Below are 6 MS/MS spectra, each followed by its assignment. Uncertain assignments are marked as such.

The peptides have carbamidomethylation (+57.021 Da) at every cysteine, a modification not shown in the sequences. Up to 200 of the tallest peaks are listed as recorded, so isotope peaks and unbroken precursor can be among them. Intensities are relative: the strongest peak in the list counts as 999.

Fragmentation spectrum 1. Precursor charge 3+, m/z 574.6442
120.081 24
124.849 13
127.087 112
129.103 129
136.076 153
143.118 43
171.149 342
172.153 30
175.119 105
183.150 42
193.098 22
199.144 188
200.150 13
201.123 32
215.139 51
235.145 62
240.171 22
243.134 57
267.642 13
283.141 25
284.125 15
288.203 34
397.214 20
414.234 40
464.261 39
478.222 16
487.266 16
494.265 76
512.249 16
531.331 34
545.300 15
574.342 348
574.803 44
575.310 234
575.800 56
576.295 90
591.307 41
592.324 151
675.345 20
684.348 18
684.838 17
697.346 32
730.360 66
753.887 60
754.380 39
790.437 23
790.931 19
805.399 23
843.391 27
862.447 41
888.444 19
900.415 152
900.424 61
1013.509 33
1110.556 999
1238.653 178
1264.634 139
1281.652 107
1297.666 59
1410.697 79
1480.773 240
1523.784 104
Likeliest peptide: VVLEK[Carbamyl]PIGHDLESSR
Chance of being right: 0.85
Fragment annotation:
- a2, 171.149
- a2 isotope, 172.153
- y1, 175.119
- b2, 199.144
- b2 isotope, 200.150
- internal-LE-CO, 215.139
- internal-LE, 243.134
- internal-LEK[Carbamyl], 414.234
- y4, 478.222
- y5, 591.307
- y12-NH3++, 697.346
- y13-NH3++, 753.887
- y7, 843.391
- y8, 900.415
- y9, 1013.509
- y10, 1110.556
- y11-NH3, 1264.634
- y11, 1281.652
- y12, 1410.697
- y13, 1523.784

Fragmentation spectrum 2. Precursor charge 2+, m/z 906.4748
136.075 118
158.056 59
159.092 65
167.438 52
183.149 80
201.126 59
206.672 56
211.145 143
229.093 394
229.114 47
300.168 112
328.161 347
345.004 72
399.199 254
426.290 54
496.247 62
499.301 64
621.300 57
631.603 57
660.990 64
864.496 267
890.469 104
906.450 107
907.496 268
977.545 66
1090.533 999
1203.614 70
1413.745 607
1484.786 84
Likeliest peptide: [Carbamyl]-NAVAPLIPCIVSGGSGTR
Chance of being right: 0.40
Fragment annotation:
- b1, 158.056
- internal-PL-CO, 183.149
- internal-PL, 211.145
- b2, 229.093
- a3, 300.168
- b3, 328.161
- b4, 399.199
- b5, 496.247
- y7, 621.300
- y11, 1090.533
- y12, 1203.614
- y14, 1413.745
- y15, 1484.786

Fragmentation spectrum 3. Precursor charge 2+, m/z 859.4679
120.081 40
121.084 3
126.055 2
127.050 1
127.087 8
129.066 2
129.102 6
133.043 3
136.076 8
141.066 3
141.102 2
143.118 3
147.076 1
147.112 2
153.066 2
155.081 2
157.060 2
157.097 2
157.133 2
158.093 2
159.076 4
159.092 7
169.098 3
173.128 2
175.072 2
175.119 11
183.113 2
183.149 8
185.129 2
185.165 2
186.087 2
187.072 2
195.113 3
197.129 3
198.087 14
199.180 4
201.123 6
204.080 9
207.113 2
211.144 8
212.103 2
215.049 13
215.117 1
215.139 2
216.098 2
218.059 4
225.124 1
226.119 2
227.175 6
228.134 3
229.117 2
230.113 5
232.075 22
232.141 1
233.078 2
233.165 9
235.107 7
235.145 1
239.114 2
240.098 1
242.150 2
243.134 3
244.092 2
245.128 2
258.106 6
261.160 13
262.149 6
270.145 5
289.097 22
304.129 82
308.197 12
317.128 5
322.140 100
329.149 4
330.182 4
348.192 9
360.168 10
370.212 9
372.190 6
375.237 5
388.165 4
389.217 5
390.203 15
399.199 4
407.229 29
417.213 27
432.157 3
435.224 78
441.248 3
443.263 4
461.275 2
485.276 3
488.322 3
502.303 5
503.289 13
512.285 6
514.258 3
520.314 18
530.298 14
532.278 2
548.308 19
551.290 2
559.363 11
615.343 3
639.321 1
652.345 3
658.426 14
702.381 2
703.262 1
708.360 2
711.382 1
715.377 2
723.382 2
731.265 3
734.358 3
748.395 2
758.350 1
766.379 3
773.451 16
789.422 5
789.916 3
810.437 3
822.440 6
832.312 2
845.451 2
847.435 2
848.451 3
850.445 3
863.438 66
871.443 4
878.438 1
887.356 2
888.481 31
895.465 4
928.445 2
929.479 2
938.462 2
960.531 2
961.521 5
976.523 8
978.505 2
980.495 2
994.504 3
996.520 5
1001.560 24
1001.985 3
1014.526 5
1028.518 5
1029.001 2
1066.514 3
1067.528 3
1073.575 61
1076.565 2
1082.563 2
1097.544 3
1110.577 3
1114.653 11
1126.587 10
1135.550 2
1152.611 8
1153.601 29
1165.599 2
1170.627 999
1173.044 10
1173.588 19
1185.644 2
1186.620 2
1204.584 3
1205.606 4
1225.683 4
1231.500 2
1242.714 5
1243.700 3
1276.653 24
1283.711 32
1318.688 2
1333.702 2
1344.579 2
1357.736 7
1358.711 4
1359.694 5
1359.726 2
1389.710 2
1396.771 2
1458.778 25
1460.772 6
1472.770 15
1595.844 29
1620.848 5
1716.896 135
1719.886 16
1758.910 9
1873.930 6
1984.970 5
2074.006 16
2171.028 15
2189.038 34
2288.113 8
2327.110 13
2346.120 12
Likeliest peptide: SSFLLPPLPNTQFTR
Chance of being right: 0.90
Fragment annotation:
- immonium F, 120.081
- immonium F isotope, 121.084
- a2, 147.076
- b2-H2O, 157.060
- y1-NH3, 158.093
- b2, 175.072
- y1, 175.119
- internal-LP-CO, 183.149
- internal-PP, 195.113
- internal-NT-H2O, 198.087
- internal-LL-CO, 199.180
- internal-SF-CO, 207.113
- internal-LP, 211.144
- internal-PN, 212.103
- internal-NT, 216.098
- internal-LL, 227.175
- internal-TQ, 230.113
- internal-FL-CO, 233.165
- internal-SF, 235.107
- internal-FL, 261.160
- b3-H2O, 304.129
- internal-LPP, 308.197
- b3, 322.140
- internal-SFL-H2O, 330.182
- internal-SFL, 348.192
- a4, 407.229
- b4-H2O, 417.213
- b4, 435.224
- internal-SFLL, 461.275
- a5, 520.314
- b5-H2O, 530.298
- b5, 548.308
- y4, 551.290
- y5, 652.345
- y6, 766.379
- y7, 863.438
- y8, 976.523
- y9, 1073.575
- y10-H2O, 1152.611
- y10-NH3, 1153.601
- y10, 1170.627
- y11, 1283.711

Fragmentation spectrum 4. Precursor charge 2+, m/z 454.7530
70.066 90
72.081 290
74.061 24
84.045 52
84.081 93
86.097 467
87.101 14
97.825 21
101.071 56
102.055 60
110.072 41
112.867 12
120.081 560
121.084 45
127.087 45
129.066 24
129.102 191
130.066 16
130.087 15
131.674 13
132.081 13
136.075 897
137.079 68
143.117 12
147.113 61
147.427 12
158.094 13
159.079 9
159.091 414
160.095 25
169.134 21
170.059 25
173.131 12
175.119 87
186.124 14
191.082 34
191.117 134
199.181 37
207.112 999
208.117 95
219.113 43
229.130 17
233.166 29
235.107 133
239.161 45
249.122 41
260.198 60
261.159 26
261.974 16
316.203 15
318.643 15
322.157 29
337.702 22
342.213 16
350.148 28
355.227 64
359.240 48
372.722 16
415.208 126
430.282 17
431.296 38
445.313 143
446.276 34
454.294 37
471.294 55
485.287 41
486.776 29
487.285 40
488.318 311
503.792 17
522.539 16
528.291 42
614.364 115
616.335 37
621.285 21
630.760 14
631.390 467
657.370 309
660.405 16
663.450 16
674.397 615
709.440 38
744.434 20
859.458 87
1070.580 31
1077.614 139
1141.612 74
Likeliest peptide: AYWGK[Carbamyl]LK
Chance of being right: 0.90
Fragment annotation:
- immonium K-NH3, 84.081
- immonium L/I, 86.097
- immonium L/I isotope, 87.101
- y1-H2O, 129.102
- y1-NH3, 130.087
- immonium Y, 136.075
- immonium Y isotope, 137.079
- y1, 147.113
- immonium W, 159.091
- immonium W isotope, 160.095
- a2, 207.112
- a2 isotope, 208.117
- internal-GK[Carbamyl], 229.130
- b2, 235.107
- y2, 260.198
- internal-YW-CO, 322.157
- y5++, 337.702
- internal-GK[Carbamyl]L, 342.213
- internal-YW, 350.148
- internal-WGK[Carbamyl], 415.208
- y3, 431.296
- y4-NH3, 471.294
- y4, 488.318
- internal-WGK[Carbamyl]L, 528.291
- y5-NH3, 657.370
- y5, 674.397

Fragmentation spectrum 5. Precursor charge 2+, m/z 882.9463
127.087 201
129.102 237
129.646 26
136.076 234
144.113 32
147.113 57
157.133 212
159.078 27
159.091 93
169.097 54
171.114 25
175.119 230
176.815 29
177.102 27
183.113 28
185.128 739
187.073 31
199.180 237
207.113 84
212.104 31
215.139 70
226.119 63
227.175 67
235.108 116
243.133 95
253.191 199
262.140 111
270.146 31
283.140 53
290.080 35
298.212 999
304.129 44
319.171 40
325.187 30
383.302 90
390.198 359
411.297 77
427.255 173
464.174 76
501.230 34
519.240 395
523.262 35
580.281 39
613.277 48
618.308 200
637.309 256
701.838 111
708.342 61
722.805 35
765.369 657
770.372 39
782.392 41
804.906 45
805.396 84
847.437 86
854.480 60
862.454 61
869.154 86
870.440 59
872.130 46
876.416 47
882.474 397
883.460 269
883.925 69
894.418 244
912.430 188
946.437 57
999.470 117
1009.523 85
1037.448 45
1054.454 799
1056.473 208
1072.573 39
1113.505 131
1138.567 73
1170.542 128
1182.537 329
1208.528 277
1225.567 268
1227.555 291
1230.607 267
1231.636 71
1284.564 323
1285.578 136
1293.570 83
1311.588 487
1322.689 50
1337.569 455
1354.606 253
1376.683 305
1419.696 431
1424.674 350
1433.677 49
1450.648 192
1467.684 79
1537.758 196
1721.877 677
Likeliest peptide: IALIEK[Carbamyl]CEFVEGADK
Chance of being right: 0.90
Fragment annotation:
- y1-H2O, 129.102
- y1, 147.113
- a2, 157.133
- internal-EG-CO, 159.078
- b2, 185.128
- internal-EG, 187.073
- internal-LI-CO, 199.180
- internal-IE-CO, 215.139
- internal-LI, 227.175
- internal-IE, 243.133
- y2, 262.140
- internal-CE, 290.080
- b3, 298.212
- a4, 383.302
- y4, 390.198
- b4, 411.297
- internal-ALIE, 427.255
- y5-H2O, 501.230
- y5, 519.240
- y10++, 613.277
- y6, 618.308
- b12-NH3++, 708.342
- y7, 765.369
- y8-H2O, 876.416
- y8, 894.418
- y9, 1054.454
- y10-NH3, 1208.528
- y11-NH3, 1337.569
- y11, 1354.606
- y12-NH3, 1450.648
- y12, 1467.684

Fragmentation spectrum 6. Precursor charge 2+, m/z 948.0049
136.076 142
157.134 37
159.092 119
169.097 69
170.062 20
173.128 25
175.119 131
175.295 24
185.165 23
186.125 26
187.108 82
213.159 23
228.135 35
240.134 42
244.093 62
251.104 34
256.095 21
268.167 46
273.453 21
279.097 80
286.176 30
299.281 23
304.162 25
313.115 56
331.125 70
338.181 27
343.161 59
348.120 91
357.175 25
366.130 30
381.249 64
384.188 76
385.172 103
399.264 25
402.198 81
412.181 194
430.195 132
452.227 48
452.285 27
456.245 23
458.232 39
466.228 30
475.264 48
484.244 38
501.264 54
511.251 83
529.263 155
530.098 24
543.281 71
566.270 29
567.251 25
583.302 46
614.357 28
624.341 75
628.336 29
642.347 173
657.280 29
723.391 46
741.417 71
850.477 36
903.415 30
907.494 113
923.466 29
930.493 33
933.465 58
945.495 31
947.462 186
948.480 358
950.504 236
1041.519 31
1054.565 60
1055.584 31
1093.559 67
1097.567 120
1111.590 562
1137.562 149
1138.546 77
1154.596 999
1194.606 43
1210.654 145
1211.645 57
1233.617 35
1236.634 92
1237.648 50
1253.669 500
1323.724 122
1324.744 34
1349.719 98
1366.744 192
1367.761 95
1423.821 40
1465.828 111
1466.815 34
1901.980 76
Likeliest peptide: AGDSVVLVGFGTFAVK[Carbamyl]ER
Chance of being right: 0.90
Fragment annotation:
- internal-SV-H2O, 169.097
- y1, 175.119
- internal-VL-CO, 185.165
- internal-SV, 187.108
- internal-VL, 213.159
- b3, 244.093
- internal-SVV-H2O, 268.167
- internal-SVV, 286.176
- y2, 304.162
- b4-H2O, 313.115
- b4, 331.125
- internal-SVVL, 399.264
- a5, 402.198
- b5-H2O, 412.181
- b5, 430.195
- y3-NH3, 458.232
- y3, 475.264
- b6-H2O, 511.251
- b6, 529.263
- b7-H2O, 624.341
- y5-NH3, 628.336
- b7, 642.347
- b8, 741.417
- y8, 950.504
- y9, 1097.567
- y10-NH3, 1137.562
- y10, 1154.596
- y11-NH3, 1236.634
- y11, 1253.669
- y12-NH3, 1349.719
- y12, 1366.744
- y13, 1465.828

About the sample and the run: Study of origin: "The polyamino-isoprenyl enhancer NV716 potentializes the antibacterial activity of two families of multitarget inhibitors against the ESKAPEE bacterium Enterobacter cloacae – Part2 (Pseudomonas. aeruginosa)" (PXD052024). The sample was sourced from Pseudomonas aeruginosa BWHPSA046. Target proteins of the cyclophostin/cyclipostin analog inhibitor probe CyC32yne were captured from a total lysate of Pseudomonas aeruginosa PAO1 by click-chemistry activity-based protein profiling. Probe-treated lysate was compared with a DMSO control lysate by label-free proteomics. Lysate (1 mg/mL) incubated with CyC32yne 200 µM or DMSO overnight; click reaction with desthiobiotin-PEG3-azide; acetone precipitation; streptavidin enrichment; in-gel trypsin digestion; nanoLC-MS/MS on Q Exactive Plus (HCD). The proteins had been digested by trypsin. Instrument | Q Exactive Plus. Multiply charged fragments may be listed at their singly charged m/z, since the data were charge-deconvoluted.